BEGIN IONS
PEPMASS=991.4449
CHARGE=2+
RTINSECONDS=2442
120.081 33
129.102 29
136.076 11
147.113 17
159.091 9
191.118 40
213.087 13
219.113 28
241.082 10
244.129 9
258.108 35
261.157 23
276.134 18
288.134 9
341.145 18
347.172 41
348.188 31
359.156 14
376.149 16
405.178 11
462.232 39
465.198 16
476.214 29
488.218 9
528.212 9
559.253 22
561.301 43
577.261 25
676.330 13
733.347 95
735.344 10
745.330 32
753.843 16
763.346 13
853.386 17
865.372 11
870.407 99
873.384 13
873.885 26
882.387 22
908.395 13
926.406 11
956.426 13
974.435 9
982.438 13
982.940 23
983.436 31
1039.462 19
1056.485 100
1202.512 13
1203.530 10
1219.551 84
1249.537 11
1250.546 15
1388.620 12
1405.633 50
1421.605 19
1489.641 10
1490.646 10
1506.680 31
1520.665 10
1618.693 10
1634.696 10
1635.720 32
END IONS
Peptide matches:
#1 AFQETWYWHGDVNSNK 99%
Modified residues: none | Molecular formula: C91H120N24O27 | Monoisotopic mass: 1980.8755 Da | Mass error: -0.1 ppm | Protein: Lysyl oxidase homolog 2 (LOXL2, Q9Y4K0) | Protein positions: 488-503 | Order taken from the database: A1-F2
Explained peaks:
m/z 120.081: F immonium
m/z 129.102: y1-H2O
m/z 136.076: Y immonium
m/z 147.113: y1
m/z 159.091: W immonium
m/z 191.118: a2
m/z 219.113: b2
m/z 244.129: y2-NH3
m/z 258.108: internal-QE
m/z 261.157: y2
m/z 276.134: internal-FQ
m/z 288.134: internal-TW
m/z 341.145: internal-QET-H2O
m/z 347.172: b3
m/z 348.188: y3
m/z 359.156: internal-QET
m/z 405.178: internal-FQE
m/z 462.232: y4
m/z 476.214: b4
m/z 559.253: b5-H2O
m/z 561.301: y5
m/z 577.261: b5
m/z 676.330: y6
m/z 733.347: y7
m/z 735.344: a6
m/z 745.330: b6-H2O
m/z 753.843: y12(2+)
m/z 763.346: b6
m/z 853.386: y8-NH3
m/z 870.407: y8
m/z 873.384: y14-H2O(2+)
m/z 873.885: y14-NH3(2+)
m/z 882.387: y14(2+)
m/z 908.395: b7-H2O
m/z 926.406: b7
m/z 982.438: precursor-H2O(2+)
m/z 982.940: precursor-NH3(2+)
m/z 983.436: precursor-NH3(2+)+i
m/z 1039.462: y9-NH3
m/z 1056.485: y9
m/z 1202.512: y10-NH3
m/z 1219.551: y10
m/z 1249.537: b9
m/z 1250.546: b9+i
m/z 1388.620: y11-NH3
m/z 1405.633: y11
m/z 1421.605: b11
m/z 1489.641: y12-NH3
m/z 1490.646: y12-NH3+i
m/z 1506.680: y12
m/z 1520.665: b12
m/z 1618.693: y13-NH3
m/z 1634.696: b13
m/z 1635.720: y13

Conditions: The biological source of the sample is Homo sapiens. Fragmented by HCD.